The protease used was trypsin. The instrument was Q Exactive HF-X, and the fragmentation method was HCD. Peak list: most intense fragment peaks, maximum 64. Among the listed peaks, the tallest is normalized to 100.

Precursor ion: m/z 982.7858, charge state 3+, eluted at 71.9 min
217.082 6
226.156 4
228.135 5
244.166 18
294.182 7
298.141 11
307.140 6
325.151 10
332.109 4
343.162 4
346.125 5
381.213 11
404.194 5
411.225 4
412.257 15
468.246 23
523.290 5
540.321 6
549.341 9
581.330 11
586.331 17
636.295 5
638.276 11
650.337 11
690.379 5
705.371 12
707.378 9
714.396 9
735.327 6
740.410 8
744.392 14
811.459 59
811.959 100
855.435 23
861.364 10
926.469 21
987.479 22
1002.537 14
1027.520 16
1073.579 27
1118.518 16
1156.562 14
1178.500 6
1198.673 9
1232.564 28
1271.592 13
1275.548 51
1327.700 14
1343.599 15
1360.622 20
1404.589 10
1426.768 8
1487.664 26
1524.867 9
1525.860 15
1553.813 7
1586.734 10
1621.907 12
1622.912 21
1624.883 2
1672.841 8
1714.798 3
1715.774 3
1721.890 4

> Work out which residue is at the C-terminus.
It is lysine (K).

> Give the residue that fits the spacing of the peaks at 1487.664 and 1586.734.
Difference 99.070, in line with valine (V) (residue mass 99.068).

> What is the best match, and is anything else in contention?
1) LLDRNQDATEDTDVQNMNEYLSSFK 99%

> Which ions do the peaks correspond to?
y2: 294.182
int DTD: 332.109
int DVQ: 343.162
int TED: 346.125
y3: 381.213
y4: 468.246
y5: 581.330
b11^2: 636.295
b13-H2O^2: 735.327
b6: 740.410
y6: 744.392
b7: 855.435
b8: 926.469
y8: 987.479
b9: 1027.520
y9: 1118.518
b10: 1156.562
y10: 1232.564
b11: 1271.592
y11-NH3: 1343.599
y11: 1360.622
b13: 1487.664
b14: 1586.734
b15: 1714.798